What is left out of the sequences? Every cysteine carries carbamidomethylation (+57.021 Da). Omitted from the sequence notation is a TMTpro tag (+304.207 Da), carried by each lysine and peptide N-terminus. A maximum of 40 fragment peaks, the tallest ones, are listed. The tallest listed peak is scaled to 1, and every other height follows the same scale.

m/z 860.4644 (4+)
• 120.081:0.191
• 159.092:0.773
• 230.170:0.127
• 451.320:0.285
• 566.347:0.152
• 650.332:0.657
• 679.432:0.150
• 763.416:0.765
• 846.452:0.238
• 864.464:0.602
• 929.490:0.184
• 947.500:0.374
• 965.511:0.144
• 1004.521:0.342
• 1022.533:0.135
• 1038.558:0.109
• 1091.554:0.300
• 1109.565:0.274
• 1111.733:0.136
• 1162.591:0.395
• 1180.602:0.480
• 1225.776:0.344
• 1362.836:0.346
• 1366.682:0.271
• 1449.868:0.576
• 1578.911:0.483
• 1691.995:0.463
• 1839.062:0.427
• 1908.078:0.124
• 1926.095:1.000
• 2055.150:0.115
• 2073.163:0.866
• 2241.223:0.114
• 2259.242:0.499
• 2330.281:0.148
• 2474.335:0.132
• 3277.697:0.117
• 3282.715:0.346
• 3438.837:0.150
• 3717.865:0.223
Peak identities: 451.320 -> y1 +K, 566.347 -> y2 +D, 679.432 -> y3 +L, 1111.733 -> y4 +K, 1225.776 -> y5 +N, 1362.836 -> y6 +H, 1449.868 -> y7 +S, 1578.911 -> y8 +E, 1691.995 -> y9 +L, 1839.062 -> y10 +F, 1926.095 -> y11 +S, 2073.163 -> y12 +F, 2259.242 -> y13 +W, 2330.281 -> y14 +A, 2474.335 -> y16 +GS, 650.332 -> b3 +SEE, 763.416 -> b4 +I, 864.464 -> b5 +T, 965.511 -> b6 +T, 1022.533 -> b7 +G, 1109.565 -> b8 +S, 1180.602 -> b9 +A, 1366.682 -> b10 +W, 1908.078 -> y11-18, 2055.150 -> y12-18, 2241.223 -> y13-18, 846.452 -> b5-18, 947.500 -> b6-18, 1004.521 -> b7-18, 1091.554 -> b8-18, 1162.591 -> b9-18, 3438.837 -> prec, 120.081 -> imm(F), 159.092 -> imm(W)
Proposed peptides:
1) SEEITTGSAWFSFLESHNKLDK [99%]
Formula: C137[13C]21H243N31[15N]6O47
Monoisotopic mass: 3437.8289 Da
Backbone bonds with an ion: 19 of 21
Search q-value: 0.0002
Taxon: Rattus norvegicus
Neutral mass: 3437.828 Da
Residues the ladder does not order: S1-E3

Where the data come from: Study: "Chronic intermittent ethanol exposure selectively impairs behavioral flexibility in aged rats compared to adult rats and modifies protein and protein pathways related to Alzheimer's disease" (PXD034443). The specimen is from Rattus norvegicus. The sample: material: hippocampus; time: young adult (8 weeks old at start); tmt mix: ethanol gavage and water gavage rats; fraction: 9. Enzyme used for proteolysis: trypsin. The measurements were made on Q Exactive HF.